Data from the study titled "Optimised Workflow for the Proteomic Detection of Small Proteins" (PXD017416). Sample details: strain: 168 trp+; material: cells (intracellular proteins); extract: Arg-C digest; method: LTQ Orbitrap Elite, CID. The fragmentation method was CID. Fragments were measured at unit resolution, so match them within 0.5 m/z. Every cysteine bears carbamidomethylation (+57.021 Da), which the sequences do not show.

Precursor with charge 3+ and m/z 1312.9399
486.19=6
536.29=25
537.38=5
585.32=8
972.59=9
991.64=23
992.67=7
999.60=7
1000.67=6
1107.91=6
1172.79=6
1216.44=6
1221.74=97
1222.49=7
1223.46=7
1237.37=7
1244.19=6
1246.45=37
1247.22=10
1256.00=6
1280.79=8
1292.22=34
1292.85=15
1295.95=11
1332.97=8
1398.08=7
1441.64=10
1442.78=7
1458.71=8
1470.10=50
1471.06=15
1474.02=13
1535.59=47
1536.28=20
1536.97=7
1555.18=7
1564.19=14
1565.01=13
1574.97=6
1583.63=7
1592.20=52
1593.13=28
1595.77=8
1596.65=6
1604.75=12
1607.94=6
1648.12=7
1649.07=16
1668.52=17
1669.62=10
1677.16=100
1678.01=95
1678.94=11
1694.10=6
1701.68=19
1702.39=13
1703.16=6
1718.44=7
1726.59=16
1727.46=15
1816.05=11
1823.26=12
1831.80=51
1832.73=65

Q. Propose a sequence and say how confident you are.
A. M[Oxidation]QPLVGIIMGSTSDWETMKHACDILDELNVPYEK (confidence 99%)

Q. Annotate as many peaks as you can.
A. {"486.19": "b4", "536.29": "y4", "537.38": "y4 isotope", "585.32": "b5", "972.59": "y16^2+", "991.64": "y8", "992.67": "y8 isotope", "999.60": "b9", "1000.67": "b9 isotope", "1246.45": "y20^2+", "1332.97": "y11", "1398.08": "y23^2+", "1441.64": "y24^2+", "1470.10": "y25^2+", "1474.02": "b26^2+", "1535.59": "y26^2+", "1592.20": "y27^2+", "1604.75": "a15", "1607.94": "y13", "1677.16": "y29^2+", "1701.68": "b30^2+", "1726.59": "y30^2+", "1816.05": "y15", "1831.80": "y32^2+ or b32^2+"}

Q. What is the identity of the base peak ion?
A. It is y29^2+ at m/z 1677.16: the last 29 residues (GIIMGSTSDWETMKHACDILDELNVPYEK), charge 2+.

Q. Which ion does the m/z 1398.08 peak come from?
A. m/z 1398.08 is assigned as y23^2+, that is, the last 23 residues (TSDWETMKHACDILDELNVPYEK), charge 2+.

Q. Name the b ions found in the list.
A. b4, b5, b9, b26 and b30.

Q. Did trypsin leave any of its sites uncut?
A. The number of missed sites is 1: after K19.